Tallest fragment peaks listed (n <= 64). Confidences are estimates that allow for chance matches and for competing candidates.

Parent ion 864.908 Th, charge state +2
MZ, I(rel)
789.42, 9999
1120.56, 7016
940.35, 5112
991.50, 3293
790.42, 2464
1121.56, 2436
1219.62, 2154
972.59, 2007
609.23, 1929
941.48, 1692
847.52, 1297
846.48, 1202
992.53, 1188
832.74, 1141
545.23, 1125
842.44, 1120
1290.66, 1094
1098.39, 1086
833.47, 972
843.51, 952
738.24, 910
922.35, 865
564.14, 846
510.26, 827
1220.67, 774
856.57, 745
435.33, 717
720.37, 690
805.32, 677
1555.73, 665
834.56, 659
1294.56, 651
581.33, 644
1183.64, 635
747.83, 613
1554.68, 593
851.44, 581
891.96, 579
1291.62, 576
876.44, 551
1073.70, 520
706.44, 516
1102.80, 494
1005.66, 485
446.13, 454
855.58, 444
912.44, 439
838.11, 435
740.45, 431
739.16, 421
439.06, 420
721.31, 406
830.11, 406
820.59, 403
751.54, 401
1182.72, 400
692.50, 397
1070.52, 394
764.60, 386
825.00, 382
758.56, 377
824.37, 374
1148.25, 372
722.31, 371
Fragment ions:
y3 +FIR	435.33
y4 +E	564.14
y5 +Q	692.50
y6 +P	789.42
y8 +MA	991.50
y9 +E	1120.56
y10 +V	1219.62
y11 +A	1290.66
y13^2+ +GM(+15.99)	747.83
b4	439.06
b5 +A	510.26
b6 +V	609.23
b7 +E	738.24
b9 +MA	940.35
b12 +PQE	1294.56
b14 +FI	1554.68
y7-H2O	842.44
b7-H2O	720.37
b8-H2O	851.44
b9-H2O	922.35
a6	581.33
a9	912.44
b7-H2O iso1	721.31
b7 iso1	739.16
y6 iso1	790.42
b9 iso1	941.48
y8 iso1	992.53
y9 iso1	1121.56
y10 iso1	1220.67
y11 iso1	1291.62
b14 iso1	1555.73
Top candidate: AYGM(+15.99)AVEMAPQEFIR (prob. 99%)
Modified residues: oxidation on M4; Chemical formula: C76H117N19O23S2; Theoretical neutral mass: 1727.8011 Da; Explained intensity: 70%; Order not shown by the fragments: A1-Y2, G3-M4, M8-A9, F13-I14

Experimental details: Recorded for this sample: run type: fraction series; organism: Methanosaeta and Candidatus Velamenicoccus archaeovorus (enrichment culture); material: cells; medium: methanogenic medium with limonene as carbon source; extract: 10 000 S pellet (10kS cells); fraction: gel slice 01. Digestion of the proteins employed trypsin. Instrument: LTQ Orbitrap Velos; fragmentation: CID. Expect fragment mass errors of up to 0.5 m/z.